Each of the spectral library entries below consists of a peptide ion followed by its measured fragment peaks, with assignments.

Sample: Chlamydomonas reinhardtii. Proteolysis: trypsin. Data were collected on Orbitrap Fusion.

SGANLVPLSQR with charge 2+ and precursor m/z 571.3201
129.102 123
145.061 40 b_2
147.113 44
159.091 36
173.485 111
216.098 46 b_3
228.134 40 internal NL
244.325 37
244.653 35
251.102 87
275.170 41
299.171 43 internal ANL
300.413 40
306.256 35
308.130 37
313.114 56 b_4-NH3
315.102 41
330.140 68 b_4
384.188 39
390.600 38
398.204 66
398.582 35
415.229 50 a_5
426.198 128 b_5-NH3
426.884 42
443.224 135 b_5
479.262 41
497.271 108
514.253 39
525.267 92 b_6-NH3
531.553 35
542.293 56 b_6
583.319 57 y_5-NH3
600.346 999 y_5
602.646 39
621.201 43
655.107 41
659.573 39
672.752 38
686.421 41
692.615 37
699.414 313 y_6
711.914 43
719.875 39
735.372 54
738.990 36
788.261 39
790.679 39
798.443 36
812.498 119 y_7
834.129 38
835.373 44
842.340 36
857.592 38
886.164 36
914.528 92
926.542 55 y_8
955.267 43
964.324 35
967.312 36
1006.919 37
1013.598 45
1050.258 35
1058.786 37
Estimated confidence: 99%

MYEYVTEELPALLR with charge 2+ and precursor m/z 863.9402
129.102 179
150.789 232
150.795 210
173.128 284
185.165 460
201.123 323
213.160 405
244.165 306
267.116 775 a_2
276.147 173
287.356 172
293.113 201
295.110 316 b_2
300.191 177
339.246 184
366.645 177
403.470 193
424.153 327 b_3
434.171 167
442.276 170
473.432 171
534.435 171
535.443 177
565.875 184
569.377 438 y_5
577.018 170
587.217 254 b_4
616.984 169
622.756 169
654.101 191
665.120 184
682.459 327 y_6
692.030 184
707.549 211
715.342 175
720.211 198
744.890 175
783.768 173
798.570 187
811.503 350 y_7
940.545 532 y_8
980.929 169
1005.841 176
1041.594 999 y_9
1066.380 179
1105.934 187
1112.076 174
1140.099 360
1140.663 444 y_10
1277.975 186
1283.933 166
1284.346 175
1303.721 339 y_11
1344.698 235
1356.184 170
1370.763 172
1387.519 180
1415.862 200
1620.271 187
1650.148 184
1719.469 185
1731.452 180
1731.799 207
1736.013 170
Estimated confidence: 99%

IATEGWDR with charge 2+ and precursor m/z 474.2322
68.007 20
68.011 12
69.071 14
70.066 45
72.081 68
74.060 37 imm. T
83.061 13
84.045 40 imm. E-H2O
84.081 18
86.061 16
86.097 999 imm. L/I
87.055 20
97.065 11
97.460 12
98.072 59
101.071 45
102.055 11 imm. E
110.071 19
112.087 11 imm. R-NH3
113.096 13
114.066 15
115.123 12
116.082 14
126.103 14
128.082 39
129.102 38
130.061 16
130.086 18
136.076 21
147.112 13
156.077 11
157.133 259 a_2
158.092 32 y_1-NH3
168.065 12
169.085 17
173.092 19 internal AT
175.119 215 y_1
185.128 159 b_2
203.102 39 internal TE-CO
213.086 15 internal TE-H2O
228.097 11
231.097 34 internal TE
273.122 23 y_2-NH3
286.176 19 b_3
290.145 12 y_2
331.045 16
357.141 10
373.165 17 y_6-H2O^2
378.161 12
408.685 86 y_7-H2O^2
420.218 13
443.708 32
450.753 11
456.256 12
465.228 15 precursor-H2O^2
476.224 20 y_3
533.245 236 y_4
620.332 18
662.285 77 y_5
763.335 240 y_6
773.321 15
816.356 46 y_7-H2O
834.369 138 y_7
Estimated confidence: 99%

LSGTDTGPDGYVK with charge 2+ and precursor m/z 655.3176
173.128 666 a_2
201.123 371 b_2
205.554 253
213.911 291
225.268 254
228.133 341
229.118 259
240.134 257 b_3-H2O
275.547 257
281.742 268
288.811 258
303.776 261
335.616 251
354.929 239
386.151 243
405.916 266
410.555 266
433.023 306
466.264 390 y_4
509.429 277
521.950 273
539.883 246
564.773 240
571.969 258
589.770 683 y_12-H2O^2
592.398 270
611.945 275
617.001 288
646.312 368 precursor-H2O^2
668.569 287
678.346 596 y_6
683.900 266
686.167 252
705.420 260
718.142 257
725.664 263
729.566 266
735.367 999 y_7
749.431 300
836.415 542 y_8
849.382 294
928.618 270
951.439 348 y_9
988.584 259
990.301 300
1004.204 258
1007.982 260
1011.775 252
1040.400 282
1049.949 285
1077.907 312
1082.314 261
1084.424 254
1091.820 293
1099.935 270
1105.089 264
1109.511 635 y_11
1157.231 280
1161.329 291
1196.543 305 y_12
1250.117 257
1284.672 335
1300.611 279
1309.796 304
Estimated confidence: 99%